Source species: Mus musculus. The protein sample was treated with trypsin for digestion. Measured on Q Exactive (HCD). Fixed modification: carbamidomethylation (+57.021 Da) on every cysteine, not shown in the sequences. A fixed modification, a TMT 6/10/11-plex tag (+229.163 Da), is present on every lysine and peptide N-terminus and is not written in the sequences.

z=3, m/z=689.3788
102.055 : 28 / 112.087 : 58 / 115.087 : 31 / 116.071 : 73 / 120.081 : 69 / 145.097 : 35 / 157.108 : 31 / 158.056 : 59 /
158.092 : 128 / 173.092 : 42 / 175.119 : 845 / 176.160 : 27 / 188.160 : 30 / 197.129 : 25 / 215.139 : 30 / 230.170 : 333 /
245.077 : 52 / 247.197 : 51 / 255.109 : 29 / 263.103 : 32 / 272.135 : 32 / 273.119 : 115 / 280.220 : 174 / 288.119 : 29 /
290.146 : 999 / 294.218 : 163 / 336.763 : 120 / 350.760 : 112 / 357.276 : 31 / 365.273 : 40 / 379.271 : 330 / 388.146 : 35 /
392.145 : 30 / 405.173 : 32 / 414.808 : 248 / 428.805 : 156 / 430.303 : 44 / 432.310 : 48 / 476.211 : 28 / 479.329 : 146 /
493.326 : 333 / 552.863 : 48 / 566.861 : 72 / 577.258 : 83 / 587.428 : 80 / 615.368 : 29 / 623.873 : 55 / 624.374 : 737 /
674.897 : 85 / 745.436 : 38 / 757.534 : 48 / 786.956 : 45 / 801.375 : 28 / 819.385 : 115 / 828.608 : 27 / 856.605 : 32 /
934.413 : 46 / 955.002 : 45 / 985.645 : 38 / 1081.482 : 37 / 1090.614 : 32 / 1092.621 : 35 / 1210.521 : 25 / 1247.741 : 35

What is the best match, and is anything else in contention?
KLGVEFDEITADDR (confident)

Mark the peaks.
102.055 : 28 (imm. E) / 112.087 : 58 (imm. R-NH3) / 115.087 : 31 (none) / 116.071 : 73 (none) / 120.081 : 69 (imm. F) / 145.097 : 35 (internal TA-CO) / 157.108 : 31 (y1-H2O) / 158.056 : 59 (none) /
158.092 : 128 (y1-NH3) / 173.092 : 42 (internal TA) / 175.119 : 845 (y1) / 176.160 : 27 (none) / 188.160 : 30 (none) / 197.129 : 25 (internal IT-H2O) / 215.139 : 30 (internal IT) / 230.170 : 333 (intact tag) /
245.077 : 52 (internal DE) / 247.197 : 51 (none) / 255.109 : 29 (none) / 263.103 : 32 (internal FD) / 272.135 : 32 (y2-H2O) / 273.119 : 115 (y2-NH3) / 280.220 : 174 (none) / 288.119 : 29 (internal TAD) /
290.146 : 999 (y2) / 294.218 : 163 (b1 2+) / 336.763 : 120 (none) / 350.760 : 112 (b2 2+) / 357.276 : 31 (none) / 365.273 : 40 (none) / 379.271 : 330 (b3 2+) / 388.146 : 35 (y3-NH3) /
392.145 : 30 (internal EFD) / 405.173 : 32 (y3) / 414.808 : 248 (none) / 428.805 : 156 (b4 2+) / 430.303 : 44 (none) / 432.310 : 48 (none) / 476.211 : 28 (y4) / 479.329 : 146 (none) /
493.326 : 333 (b5 2+) / 552.863 : 48 (none) / 566.861 : 72 (b6 2+) / 577.258 : 83 (y5) / 587.428 : 80 (b1) / 615.368 : 29 (b7-H2O 2+) / 623.873 : 55 (none) / 624.374 : 737 (b7 2+) /
674.897 : 85 (none) / 745.436 : 38 (b9 2+) / 757.534 : 48 (b3) / 786.956 : 45 (b10-H2O 2+) / 801.375 : 28 (y7-H2O) / 819.385 : 115 (y7) / 828.608 : 27 (a4) / 856.605 : 32 (b4) /
934.413 : 46 (y8) / 955.002 : 45 (none) / 985.645 : 38 (b5) / 1081.482 : 37 (y9) / 1090.614 : 32 (none) / 1092.621 : 35 (none) / 1210.521 : 25 (y10) / 1247.741 : 35 (b7)